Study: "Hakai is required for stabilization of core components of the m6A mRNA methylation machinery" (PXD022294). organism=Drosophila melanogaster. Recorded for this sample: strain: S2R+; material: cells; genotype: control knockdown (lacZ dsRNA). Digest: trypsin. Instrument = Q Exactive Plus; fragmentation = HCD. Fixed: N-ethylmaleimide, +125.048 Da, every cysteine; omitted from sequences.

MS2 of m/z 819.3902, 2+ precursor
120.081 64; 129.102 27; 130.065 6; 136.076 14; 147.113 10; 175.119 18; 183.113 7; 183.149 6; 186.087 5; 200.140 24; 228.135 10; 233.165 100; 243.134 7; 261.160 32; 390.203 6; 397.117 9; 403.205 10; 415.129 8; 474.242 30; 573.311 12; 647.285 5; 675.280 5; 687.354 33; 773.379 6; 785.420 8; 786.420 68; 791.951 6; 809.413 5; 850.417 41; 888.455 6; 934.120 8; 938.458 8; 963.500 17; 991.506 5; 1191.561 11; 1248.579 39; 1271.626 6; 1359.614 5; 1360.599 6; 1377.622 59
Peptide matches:
#1 FIEGCLYNVANNR, probability 0.99
Elemental formula: C72H108N20O22S; Calculated monoisotopic mass: 1636.7668 Da; Precursor error: -0.6 ppm; Intensity explained: 71%; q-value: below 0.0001; Protein: Ubiquitin carboxyl-terminal hydrolase puf (puf, Q9VC56); Organism: Drosophila melanogaster; Stretches of unproven order: F1-I2
Peak identities:
120.081 64 F immonium; 129.102 27 unassigned; 130.065 6 unassigned; 136.076 14 Y immonium; 147.113 10 unassigned; 175.119 18 y_1; 183.113 7 unassigned; 183.149 6 unassigned; 186.087 5 internal-AN; 200.140 24 unassigned; 228.135 10 unassigned; 233.165 100 a_2; 243.134 7 internal-IE; 261.160 32 b_2; 390.203 6 b_3; 397.117 9 internal-EGC-H2O; 403.205 10 y_3; 415.129 8 internal-EGC; 474.242 30 y_4; 573.311 12 y_5; 647.285 5 a_5; 675.280 5 b_5; 687.354 33 y_6; 773.379 6 unassigned; 785.420 8 unassigned; 786.420 68 unassigned; 791.951 6 unassigned; 809.413 5 unassigned; 850.417 41 y_7; 888.455 6 unassigned; 934.120 8 unassigned; 938.458 8 unassigned; 963.500 17 y_8; 991.506 5 unassigned; 1191.561 11 y_9; 1248.579 39 y_10; 1271.626 6 unassigned; 1359.614 5 y_11-H2O; 1360.599 6 y_11-NH3; 1377.622 59 y_11